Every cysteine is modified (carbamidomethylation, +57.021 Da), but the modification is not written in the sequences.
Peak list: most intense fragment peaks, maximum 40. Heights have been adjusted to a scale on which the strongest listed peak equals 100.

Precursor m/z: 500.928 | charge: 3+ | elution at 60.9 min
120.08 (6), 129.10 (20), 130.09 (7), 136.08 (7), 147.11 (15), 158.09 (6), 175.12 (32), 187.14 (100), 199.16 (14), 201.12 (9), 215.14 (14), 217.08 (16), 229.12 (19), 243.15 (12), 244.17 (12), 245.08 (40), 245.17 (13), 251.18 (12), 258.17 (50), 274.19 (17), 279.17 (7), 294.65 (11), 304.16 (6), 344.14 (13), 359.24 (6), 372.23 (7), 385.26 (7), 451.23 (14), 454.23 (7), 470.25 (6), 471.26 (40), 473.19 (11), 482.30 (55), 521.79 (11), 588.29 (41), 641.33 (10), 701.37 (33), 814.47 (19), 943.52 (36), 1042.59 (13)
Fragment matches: y1 175.12 | y2 304.16 | y3 451.23 | y4 588.29 | y4^2+ 294.65 | y5 701.37 | y8^2+ 521.79 | b2 215.14 | y1-17 158.09 | a2 187.14 | DEV internal 344.14 | DEVE internal 473.19 | imm F 120.08
Possible peptides:
1. TLDEVELIHFER (confidence 99%)
Mods: none
Chemical formula: C67H105N17O22
Calculated monoisotopic mass: 1499.7620 Da
Matched intensity: 39%
Observed mass: 1499.762 Da
Residues whose order the peaks leave open: T1-L2, D3-E4, V5-L7

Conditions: Organism: Homo sapiens. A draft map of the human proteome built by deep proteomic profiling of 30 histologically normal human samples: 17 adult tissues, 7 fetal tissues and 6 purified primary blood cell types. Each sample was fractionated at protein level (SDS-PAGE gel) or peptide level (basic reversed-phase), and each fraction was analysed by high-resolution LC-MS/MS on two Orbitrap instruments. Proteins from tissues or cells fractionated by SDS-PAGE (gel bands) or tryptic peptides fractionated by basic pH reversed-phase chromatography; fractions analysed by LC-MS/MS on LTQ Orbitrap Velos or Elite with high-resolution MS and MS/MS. The sample: clinical group: histologically normal; time: fetal; material: gut; extract: basic reversed-phase peptide fractionation; method: basic reversed-phase fractionation, LTQ Orbitrap Elite; fraction: 05. The peptide ions were fragmented by HCD.